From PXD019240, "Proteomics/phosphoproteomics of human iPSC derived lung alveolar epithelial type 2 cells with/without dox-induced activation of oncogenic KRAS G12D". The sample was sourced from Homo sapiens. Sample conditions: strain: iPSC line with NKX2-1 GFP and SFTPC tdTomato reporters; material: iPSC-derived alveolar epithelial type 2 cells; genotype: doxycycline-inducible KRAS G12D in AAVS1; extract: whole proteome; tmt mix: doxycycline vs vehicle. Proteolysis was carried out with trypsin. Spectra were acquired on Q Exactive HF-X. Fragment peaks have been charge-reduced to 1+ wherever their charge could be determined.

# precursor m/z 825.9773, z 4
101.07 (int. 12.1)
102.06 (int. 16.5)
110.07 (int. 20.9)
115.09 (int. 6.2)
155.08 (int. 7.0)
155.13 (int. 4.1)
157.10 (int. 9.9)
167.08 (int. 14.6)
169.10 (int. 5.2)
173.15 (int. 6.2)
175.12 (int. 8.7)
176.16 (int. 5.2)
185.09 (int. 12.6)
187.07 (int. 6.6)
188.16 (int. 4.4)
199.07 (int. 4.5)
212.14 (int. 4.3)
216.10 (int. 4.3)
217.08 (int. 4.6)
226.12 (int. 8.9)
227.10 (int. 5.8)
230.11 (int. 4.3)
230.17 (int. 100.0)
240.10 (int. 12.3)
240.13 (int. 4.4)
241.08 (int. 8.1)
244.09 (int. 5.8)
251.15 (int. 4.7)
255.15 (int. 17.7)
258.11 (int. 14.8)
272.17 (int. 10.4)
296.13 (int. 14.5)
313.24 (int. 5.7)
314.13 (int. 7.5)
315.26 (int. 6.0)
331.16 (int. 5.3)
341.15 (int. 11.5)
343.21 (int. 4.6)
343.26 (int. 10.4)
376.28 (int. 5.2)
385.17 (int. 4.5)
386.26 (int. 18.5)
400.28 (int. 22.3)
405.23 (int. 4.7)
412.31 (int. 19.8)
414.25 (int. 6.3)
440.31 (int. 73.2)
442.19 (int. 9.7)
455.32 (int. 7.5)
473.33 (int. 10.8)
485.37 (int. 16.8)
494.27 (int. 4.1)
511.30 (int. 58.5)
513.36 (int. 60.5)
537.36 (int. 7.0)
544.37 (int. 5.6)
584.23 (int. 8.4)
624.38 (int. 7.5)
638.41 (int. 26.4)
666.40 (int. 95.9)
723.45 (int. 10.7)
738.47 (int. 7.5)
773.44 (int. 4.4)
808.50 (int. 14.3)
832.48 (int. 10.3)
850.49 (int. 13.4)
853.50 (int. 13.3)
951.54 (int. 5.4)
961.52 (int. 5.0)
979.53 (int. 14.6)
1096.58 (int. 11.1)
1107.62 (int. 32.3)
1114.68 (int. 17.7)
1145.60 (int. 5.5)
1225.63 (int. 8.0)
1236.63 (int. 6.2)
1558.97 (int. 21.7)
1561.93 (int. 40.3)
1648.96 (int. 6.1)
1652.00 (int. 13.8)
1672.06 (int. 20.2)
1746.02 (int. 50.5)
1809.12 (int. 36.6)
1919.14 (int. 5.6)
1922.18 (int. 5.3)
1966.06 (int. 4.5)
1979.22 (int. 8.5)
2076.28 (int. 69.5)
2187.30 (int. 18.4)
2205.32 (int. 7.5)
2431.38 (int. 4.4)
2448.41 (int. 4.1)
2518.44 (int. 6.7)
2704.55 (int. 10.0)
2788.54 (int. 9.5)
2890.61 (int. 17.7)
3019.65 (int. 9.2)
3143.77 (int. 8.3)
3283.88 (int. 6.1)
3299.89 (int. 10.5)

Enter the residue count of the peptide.
Number of residues: 24.

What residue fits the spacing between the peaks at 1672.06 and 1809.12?
The residue matching the gap of 137.06 is histidine (H), residue mass 137.06.

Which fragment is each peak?
y1 = 376.28 | y2 = 473.33 | y8 = 1114.68 | y10 = 1558.97 | y11 = 1672.06 | y12 = 1809.12 | y14 = 1979.22 | y15 = 2076.28 | y16 = 2205.32 | y18 = 2448.41 | y21 = 2788.54 | b1 = 343.26 | b2 = 400.28 | b3 = 513.36 | b5 = 738.47 | b6 = 853.50 | b8 = 1096.58 | b9 = 1225.63 | y2-H2O = 455.32 | y16-H2O = 2187.30 | y18-NH3 = 2431.38 | a1 = 315.26 | a3 = 485.37 | internal PQD = 341.15 | internal PGLH = 405.23 | internal PQDQD = 584.23 | imm Q = 101.07 | imm E = 102.06 | imm H = 110.07 | cleaved tag = 230.17

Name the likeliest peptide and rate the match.
(+229.16)-LGLPQDQDEPGLHLSK(+229.16)PTSSIRPK(+229.16) [99%]

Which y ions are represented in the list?
y1, y2, y8, y10, y11, y12, y14, y15, y16, y18 and y21.